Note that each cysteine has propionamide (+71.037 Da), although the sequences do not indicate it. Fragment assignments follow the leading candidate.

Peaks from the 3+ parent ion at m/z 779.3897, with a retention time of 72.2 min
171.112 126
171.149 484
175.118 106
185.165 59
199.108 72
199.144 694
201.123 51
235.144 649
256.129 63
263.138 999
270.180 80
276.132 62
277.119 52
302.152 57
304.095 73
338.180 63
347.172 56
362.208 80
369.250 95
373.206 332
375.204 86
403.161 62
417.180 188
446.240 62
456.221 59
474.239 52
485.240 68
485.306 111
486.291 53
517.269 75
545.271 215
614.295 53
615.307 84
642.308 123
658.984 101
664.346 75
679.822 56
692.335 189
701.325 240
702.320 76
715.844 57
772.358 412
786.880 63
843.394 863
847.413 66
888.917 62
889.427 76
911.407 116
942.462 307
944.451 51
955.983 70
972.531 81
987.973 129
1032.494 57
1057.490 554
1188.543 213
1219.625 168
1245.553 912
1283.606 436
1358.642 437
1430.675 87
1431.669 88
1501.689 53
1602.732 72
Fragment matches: y(3) at 373.206, y(4) at 486.291, y(10) at 1283.606, y(10)²⁺ at 642.308, y(11) at 1430.675, y(11)²⁺ at 715.844, y(13)²⁺ at 786.880, y(15)²⁺ at 888.917, y(17)²⁺ at 987.973, y(17)³⁺ at 658.984, b(2) at 263.138, b(3) at 362.208, a(2) at 235.144, int. PTG at 256.129, int. GFA at 276.132, int. GFAA at 347.172, int. CEL at 417.180, int. PTGFAA at 545.271, y(11) iso1 at 1431.669
Likeliest peptide: VYVPTGFAAFPCELM[Oxidation]HLPEK, high
Elemental formula: C109H162N24O29S2
Bonds covered: 8 of 19
Protein: Epoxide hydrolase 1 (EPHX1, A0A3Q1M9R4)
Observed mass: 2335.147 Da
Residues the ladder does not order: V1-Y2, P4-T5, G6-F7, P11-H16, P18-K20
Probable second peptide in the scan: VVIGMDVAASEFYR, charge 2, m/z 778.89; its peaks: y(1) at 175.118, b(2) at 199.144, y(2) at 338.180, b(4) at 369.250, y(4) at 614.295, y(5) at 701.325, y(6) at 772.358, y(7) at 843.394, y(8) at 942.462, y(9) at 1057.490, y(11) at 1245.553, y(12) at 1358.642

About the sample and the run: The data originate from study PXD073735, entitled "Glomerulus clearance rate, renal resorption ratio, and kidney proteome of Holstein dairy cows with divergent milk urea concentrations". Organism(s): Bos taurus. The enzyme used for digestion was trypsin. Data were collected on Q Exactive HF.